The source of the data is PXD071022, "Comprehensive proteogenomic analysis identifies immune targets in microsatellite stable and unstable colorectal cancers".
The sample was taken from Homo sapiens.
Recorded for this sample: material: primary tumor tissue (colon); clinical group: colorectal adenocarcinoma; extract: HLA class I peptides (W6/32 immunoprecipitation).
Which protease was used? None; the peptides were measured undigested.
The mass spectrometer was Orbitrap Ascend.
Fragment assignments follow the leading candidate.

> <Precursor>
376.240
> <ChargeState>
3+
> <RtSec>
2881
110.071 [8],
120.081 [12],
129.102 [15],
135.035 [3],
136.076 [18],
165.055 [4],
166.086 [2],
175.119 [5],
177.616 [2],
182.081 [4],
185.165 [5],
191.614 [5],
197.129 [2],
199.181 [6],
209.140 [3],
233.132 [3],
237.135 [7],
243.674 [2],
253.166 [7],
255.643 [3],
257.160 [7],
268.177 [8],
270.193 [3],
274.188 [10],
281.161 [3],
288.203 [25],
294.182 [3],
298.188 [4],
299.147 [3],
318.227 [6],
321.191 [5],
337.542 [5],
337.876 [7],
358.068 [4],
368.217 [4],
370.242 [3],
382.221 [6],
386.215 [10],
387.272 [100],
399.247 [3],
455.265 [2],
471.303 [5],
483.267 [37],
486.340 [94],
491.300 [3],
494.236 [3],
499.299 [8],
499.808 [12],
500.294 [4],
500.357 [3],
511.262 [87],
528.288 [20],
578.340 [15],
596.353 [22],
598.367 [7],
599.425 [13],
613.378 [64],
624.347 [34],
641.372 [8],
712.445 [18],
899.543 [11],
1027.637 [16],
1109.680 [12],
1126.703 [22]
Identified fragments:
191.614	b3-NH3²⁺
243.674	y4²⁺
255.643	b4-H2O²⁺
257.160	y2-NH3
268.177	b2-NH3
270.193	int(IR)
274.188	y2
321.191	b5²⁺
382.221	b3-NH3
387.272	y3
399.247	b3
486.340	y4
491.300	y8-NH3²⁺
499.808	y8²⁺
500.294	a4
511.262	b4-NH3
528.288	b4
599.425	y5
613.378	a5
624.347	b5-NH3
641.372	b5
1126.703	precursor
Best match: KRNELVIRV [secure, 99%]
Elemental formula: C49H91N17O13
Monoisotopic mass: 1125.6982 Da
Backbone bonds with an ion: 6 of 8
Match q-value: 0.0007
Protein: Glucose-6-phosphate 1-dehydrogenase (G6PD, P11413)
Observed mass: 1125.698 Da
Residues whose order the peaks leave open: R2-N3, R8-V9